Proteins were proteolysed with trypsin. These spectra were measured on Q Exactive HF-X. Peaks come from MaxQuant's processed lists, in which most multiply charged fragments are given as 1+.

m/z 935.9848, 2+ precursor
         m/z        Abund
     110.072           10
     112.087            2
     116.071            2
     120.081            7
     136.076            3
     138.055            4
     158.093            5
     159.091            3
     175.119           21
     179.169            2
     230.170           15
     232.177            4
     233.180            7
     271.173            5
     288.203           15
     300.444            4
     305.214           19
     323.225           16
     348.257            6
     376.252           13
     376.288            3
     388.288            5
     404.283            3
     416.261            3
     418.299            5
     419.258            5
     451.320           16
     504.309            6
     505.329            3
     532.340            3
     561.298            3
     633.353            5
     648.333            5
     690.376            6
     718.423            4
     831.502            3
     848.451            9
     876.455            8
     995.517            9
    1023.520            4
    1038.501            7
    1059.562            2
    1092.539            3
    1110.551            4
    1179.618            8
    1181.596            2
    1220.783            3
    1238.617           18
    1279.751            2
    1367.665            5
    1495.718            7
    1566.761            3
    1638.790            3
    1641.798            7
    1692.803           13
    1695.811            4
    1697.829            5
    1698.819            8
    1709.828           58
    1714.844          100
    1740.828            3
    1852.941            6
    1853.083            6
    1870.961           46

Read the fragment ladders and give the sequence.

With a charge of 2+, the precursor at m/z 935.9848 amounts to 1869.955 Da as a neutral molecule.

The y-ion series, read from the C-terminus, with a start of 19.018 (water plus a proton):
y1 175.119: +156.101 = R
y2 288.203: +113.084 = L/I
y? 561.298: +273.095 = tentatively C(+57.02) + L/I, or S + W, order unknown
y? 648.333: +87.035 = S
y? 848.451: +200.118 = tentatively L/I + S, or T + V, order unknown
y? 995.517: +147.066 = F
y? 1181.596: +186.079 = W
y? 1238.617: +57.021 = G
y? 1495.718: +257.101 = tentatively A + W, or C(+57.02) + P, or E + Q, order unknown
Last y -> MH+ (whole peptide): 375.24 = A with the terminal +304.21

From the N-terminus, the b series, with one proton (1.007) as its origin:
b1 376.252: +375.245 = A with the terminal +304.21
b2 504.309: +128.057 = Q
b3 633.353: +129.044 = E
b4 690.376: +57.023 = G
b5 876.455: +186.079 = W
b6 1023.520: +147.065 = F
b7 1110.551: +87.031 = S

Given the precursor mass, the b ion at 1110.551 and the y ion at 648.333 break bonds that are 113.09 apart: L/I

Putting the steps together: [TMTpro]-AQEGWFSLS[273.095 Da]LR. This is not a full sequence. Any L could be I.

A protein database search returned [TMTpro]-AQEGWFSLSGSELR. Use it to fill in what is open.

The gap of 273.095 is GSE, calculated 273.096.
Whole peptide: calculated 1869.955 Da, measured 1869.955.

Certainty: 0.99
Matched peaks: y_1+ at 175.119; y_2+ at 288.203; y_5+ at 561.298; y_6+ at 648.333; y_8+ at 848.451; y_9+ at 995.517; y_10+ at 1181.596; y_11+ at 1238.617; y_13+ at 1495.718; b_1+ at 376.252; b_2+ at 504.309; b_3+ at 633.353; b_4+ at 690.376; b_5+ at 876.455; b_6+ at 1023.520; b_7+ at 1110.551; y_1-NH3+ at 158.093; b_7-H2O+ at 1092.539; a_1+ at 348.257; parent+ at 1870.961; immonium R-NH3 at 112.087; immonium F at 120.081; immonium W at 159.091; tag ion at 305.214